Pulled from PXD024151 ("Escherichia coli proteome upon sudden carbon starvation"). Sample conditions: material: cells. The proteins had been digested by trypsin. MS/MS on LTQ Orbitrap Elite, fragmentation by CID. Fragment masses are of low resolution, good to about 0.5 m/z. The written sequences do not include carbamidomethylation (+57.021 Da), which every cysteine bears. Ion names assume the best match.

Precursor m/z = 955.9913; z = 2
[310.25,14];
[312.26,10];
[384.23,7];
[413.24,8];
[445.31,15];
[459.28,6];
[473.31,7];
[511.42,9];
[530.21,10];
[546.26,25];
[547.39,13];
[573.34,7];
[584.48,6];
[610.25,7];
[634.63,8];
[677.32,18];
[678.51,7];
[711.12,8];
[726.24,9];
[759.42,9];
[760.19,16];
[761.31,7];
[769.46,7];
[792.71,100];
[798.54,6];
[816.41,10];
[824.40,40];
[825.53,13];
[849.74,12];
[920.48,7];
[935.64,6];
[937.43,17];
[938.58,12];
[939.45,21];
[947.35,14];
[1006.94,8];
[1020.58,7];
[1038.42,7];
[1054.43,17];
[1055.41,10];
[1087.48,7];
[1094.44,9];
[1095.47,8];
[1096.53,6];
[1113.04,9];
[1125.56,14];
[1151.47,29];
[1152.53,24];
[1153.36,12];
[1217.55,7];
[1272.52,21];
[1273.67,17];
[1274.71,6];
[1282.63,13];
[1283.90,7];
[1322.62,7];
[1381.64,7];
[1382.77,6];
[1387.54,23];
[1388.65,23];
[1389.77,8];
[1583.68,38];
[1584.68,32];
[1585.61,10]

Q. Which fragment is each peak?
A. 792.71: y14^2 | 824.40: y7 | 1583.68: y14 | 1584.68: y14 iso1 | 546.26: y5 | 1388.65: y12 iso1 | 1387.54: y12 | 1272.52: y11 | 677.32: y6 | 1054.43: y9 | 1273.67: y11 iso1 | 445.31: y4 | 1125.56: y10 | 310.25: b3-H2O | 825.53: y7 iso1 | 1055.41: y9 iso1 | 1217.55: b11-NH3 | 678.51: y6 iso1 | 1087.48: b10

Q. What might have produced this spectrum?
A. LTIPVDM(ox)ATEFMTQVAK
P(correct): 99%